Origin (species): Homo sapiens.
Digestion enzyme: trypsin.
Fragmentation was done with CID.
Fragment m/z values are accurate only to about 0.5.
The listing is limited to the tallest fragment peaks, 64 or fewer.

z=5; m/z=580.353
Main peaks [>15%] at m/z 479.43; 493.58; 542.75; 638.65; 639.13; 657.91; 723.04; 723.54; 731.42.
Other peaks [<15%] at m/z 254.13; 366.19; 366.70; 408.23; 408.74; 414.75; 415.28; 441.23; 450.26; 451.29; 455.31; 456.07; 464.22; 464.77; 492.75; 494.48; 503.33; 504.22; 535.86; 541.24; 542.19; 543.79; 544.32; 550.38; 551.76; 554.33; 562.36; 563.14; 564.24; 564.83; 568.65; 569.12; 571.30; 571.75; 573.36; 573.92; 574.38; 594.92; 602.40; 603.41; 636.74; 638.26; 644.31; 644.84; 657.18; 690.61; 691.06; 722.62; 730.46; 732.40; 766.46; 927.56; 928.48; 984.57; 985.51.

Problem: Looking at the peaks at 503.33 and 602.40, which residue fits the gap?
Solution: The match is valine (V): gap 99.07, residue mass 99.07.

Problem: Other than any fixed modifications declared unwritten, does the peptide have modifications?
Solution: Yes, the following: a TMTpro tag on the N-terminus, a TMTpro tag on K12 and a TMTpro tag on K18.

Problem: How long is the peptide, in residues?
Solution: Length: 18 residues.

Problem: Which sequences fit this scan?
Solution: [+304.2071]-VVVEPVGPVGFK[+304.2071]PETFRK[+304.2071] (0.99)

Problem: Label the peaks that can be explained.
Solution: 657.91 -> y12(3+), 639.13 -> y11(3+), 731.42 -> b4, 723.54 -> y14(3+), 492.75 -> y5(2+) or b7(2+), 602.40 -> b3, 732.40 -> b4 M+1, 503.33 -> b2, 451.29 -> y1, 927.56 -> b6, 928.48 -> b6 M+1, 603.41 -> b3 M+1, 504.22 -> b2 M+1

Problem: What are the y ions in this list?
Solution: y1, y11, y12 and y14.

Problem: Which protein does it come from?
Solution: Large ribosomal subunit protein mL37 (MRPL37, Q9BZE1), residues 396 to 413.

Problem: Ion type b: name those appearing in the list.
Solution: b2, b3, b4 and b6.

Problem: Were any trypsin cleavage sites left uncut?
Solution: Cleavage was missed after R17, for a total of 1.